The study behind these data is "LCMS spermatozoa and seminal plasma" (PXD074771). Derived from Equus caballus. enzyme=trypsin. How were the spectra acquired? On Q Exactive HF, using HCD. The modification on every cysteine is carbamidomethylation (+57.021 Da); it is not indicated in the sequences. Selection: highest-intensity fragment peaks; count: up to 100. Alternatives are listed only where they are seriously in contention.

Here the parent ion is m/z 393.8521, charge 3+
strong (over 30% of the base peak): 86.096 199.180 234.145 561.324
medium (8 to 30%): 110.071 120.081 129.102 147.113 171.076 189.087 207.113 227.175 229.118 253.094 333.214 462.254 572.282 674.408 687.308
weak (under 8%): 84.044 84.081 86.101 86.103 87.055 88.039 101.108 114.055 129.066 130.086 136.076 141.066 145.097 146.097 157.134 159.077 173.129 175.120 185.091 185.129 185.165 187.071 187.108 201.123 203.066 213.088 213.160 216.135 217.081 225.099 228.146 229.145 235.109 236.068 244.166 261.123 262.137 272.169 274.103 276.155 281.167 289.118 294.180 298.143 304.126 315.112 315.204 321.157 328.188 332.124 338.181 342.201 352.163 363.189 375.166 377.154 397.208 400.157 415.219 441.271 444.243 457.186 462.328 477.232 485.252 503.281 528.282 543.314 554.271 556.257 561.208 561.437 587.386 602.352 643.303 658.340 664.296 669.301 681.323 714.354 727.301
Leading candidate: VDHFGFNTDK
Conf.: 90%
Mods: none
Chemical formula: C53H74N14O17
Monoisotopic mass: 1178.5356 Da
Bonds covered: 7 of 9
Measured neutral mass: 1178.534 Da
Order taken from the database: V1-H3
Ion assignments:
* 84.081 = immonium K-NH3
* 87.055 = immonium N
* 88.039 = immonium D
* 101.108 = immonium K
* 110.071 = immonium H
* 120.081 = immonium F
* 129.102 = y1-H2O
* 130.086 = y1-NH3
* 147.113 = y1
* 187.108 = a2
* 262.137 = y2
* 352.163 = b3
* 363.189 = y3
* 477.232 = y4
* 556.257 = b5
* 664.296 = y6-NH3
* 681.323 = y6